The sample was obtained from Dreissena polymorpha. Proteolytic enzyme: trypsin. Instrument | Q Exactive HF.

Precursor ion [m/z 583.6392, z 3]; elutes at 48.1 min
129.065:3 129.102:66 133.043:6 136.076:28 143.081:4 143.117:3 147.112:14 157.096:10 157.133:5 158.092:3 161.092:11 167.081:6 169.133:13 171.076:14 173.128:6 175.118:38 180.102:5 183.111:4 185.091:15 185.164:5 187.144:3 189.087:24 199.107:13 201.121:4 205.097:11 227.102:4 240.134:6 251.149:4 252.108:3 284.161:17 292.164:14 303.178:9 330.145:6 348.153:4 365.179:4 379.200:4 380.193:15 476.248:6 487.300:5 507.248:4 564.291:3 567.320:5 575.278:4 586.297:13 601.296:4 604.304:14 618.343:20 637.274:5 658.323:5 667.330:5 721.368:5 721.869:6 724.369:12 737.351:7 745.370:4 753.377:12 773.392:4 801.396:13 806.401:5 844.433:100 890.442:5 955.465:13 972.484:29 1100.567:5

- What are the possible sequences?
  TSLPSYKQPEMNVVR
Reliability: 0.99

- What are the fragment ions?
  136.076: imm Y, 157.096: internal-PS-CO, 158.092: y1-NH3, 161.092: a2, 167.081: internal-PS-H2O, 171.076: b2-H2O, 173.128: internal-SL-CO, 175.118: y1, 183.111: internal-SL-H2O, 185.091: internal-PS, 189.087: b2, 199.107: internal-PE-CO, 201.121: internal-SL, 227.102: internal-PE, 284.161: b3-H2O, 292.164: internal-YK, 330.145: internal-PSY-H2O, 348.153: internal-PSY, 476.248: internal-PSYK, 487.300: y4, 604.304: internal-PSYKQ, 618.343: y5, 667.330: y11-NH3++, 724.369: y12++, 844.433: y7, 955.465: y8-NH3, 972.484: y8, 1100.567: y9